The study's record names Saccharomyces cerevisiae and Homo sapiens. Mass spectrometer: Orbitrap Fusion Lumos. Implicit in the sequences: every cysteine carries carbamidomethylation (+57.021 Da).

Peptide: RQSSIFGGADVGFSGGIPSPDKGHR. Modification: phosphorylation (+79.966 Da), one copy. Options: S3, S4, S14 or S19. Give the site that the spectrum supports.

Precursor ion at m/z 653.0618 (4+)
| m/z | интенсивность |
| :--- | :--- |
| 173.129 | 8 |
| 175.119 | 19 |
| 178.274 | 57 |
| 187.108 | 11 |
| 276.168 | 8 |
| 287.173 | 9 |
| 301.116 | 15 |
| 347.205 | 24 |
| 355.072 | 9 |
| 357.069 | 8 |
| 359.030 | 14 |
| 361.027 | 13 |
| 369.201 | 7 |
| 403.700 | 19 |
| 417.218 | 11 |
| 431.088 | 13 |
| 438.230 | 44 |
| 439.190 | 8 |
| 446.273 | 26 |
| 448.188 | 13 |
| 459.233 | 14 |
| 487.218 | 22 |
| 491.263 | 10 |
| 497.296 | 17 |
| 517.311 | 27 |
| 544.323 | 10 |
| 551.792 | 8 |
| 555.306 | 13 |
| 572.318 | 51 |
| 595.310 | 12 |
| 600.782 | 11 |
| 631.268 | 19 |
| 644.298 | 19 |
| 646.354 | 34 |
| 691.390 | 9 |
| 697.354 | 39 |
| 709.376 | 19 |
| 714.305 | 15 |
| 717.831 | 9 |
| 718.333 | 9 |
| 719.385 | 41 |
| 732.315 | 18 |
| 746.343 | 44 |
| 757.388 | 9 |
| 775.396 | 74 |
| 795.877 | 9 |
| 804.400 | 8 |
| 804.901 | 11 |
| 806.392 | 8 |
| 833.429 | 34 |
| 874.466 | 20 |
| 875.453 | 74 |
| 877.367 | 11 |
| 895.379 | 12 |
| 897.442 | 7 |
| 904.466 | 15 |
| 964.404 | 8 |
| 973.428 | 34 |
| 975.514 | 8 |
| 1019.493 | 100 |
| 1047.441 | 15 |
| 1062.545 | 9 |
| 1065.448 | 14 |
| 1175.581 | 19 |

The answer is S19, corresponding to RQSSIFGGADVGFSGGIPS(+79.97)PDKGHR. S19 accounts for y8^2 at 487.218, y11^2 at 600.782 and y8 at 973.428, which S14 cannot do. The modification must be on S19, not on S4, to fit b5 at 572.318, y14^2 at 746.343 and b10 at 1019.493. Compatible with b5 at 572.318, y14^2 at 746.343 and b10 at 1019.493: S19. Not compatible: S3.

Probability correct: 0.99
Annotation:
ion	m/z
y1	175.119
internal GGAD	301.116
y3	369.201
b8^2	417.218
y8-H3PO4^2	438.230
b4	459.233
y8^2	487.218
y4	497.296
a5	544.323
y11-H3PO4^2	551.792
b5	572.318
y11^2	600.782
y12^2	644.298
a6	691.390
y14-H3PO4^2	697.354
y6	709.376
y13^2	717.831
y13^2 iso1	718.333
b6	719.385
y14^2	746.343
y15^2	795.877
y16-H3PO4^2	804.400
y16-H3PO4^2 iso1	804.901
b8	833.429
y8-H3PO4	875.453
b9	904.466
y8	973.428
b10	1019.493
b12	1175.581